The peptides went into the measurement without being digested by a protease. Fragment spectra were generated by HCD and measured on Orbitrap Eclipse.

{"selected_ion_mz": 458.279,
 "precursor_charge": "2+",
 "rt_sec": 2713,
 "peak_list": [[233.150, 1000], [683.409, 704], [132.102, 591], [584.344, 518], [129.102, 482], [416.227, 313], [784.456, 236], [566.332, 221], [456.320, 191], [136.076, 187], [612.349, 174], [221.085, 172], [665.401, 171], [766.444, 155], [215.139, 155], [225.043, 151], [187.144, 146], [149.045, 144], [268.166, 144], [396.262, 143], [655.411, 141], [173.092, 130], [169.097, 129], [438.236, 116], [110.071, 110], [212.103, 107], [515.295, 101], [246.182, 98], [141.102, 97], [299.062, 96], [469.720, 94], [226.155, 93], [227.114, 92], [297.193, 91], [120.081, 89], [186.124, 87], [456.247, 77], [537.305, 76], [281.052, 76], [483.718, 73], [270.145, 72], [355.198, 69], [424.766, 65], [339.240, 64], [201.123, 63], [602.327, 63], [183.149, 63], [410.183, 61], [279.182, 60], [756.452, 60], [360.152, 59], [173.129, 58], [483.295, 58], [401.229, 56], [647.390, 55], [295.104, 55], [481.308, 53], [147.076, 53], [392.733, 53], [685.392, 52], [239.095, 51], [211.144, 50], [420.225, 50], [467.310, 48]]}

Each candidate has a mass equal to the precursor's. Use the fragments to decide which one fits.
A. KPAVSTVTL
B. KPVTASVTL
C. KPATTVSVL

A, which is KPAVSTVTL. Matching the b and y ions to the spectrum gives 10 for A, 7 for B and 6 for C.

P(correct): 99%
Ion assignments: y1 132.10; internal-PA-CO 141.10; internal-PA 169.10; internal-TV-CO 173.13; internal-TV 201.12; y2-H2O 215.14; b2 226.16; y2 233.15; internal-PAV 268.17; b3-H2O 279.18; b3 297.19; internal-PAVS 355.20; b8^2 392.73; b4 396.26; internal-PAVST 456.25; b5 483.30; b6-H2O 566.33; b6 584.34; a7 655.41; b7-H2O 665.40; b7 683.41; b8-H2O 766.44; b8 784.46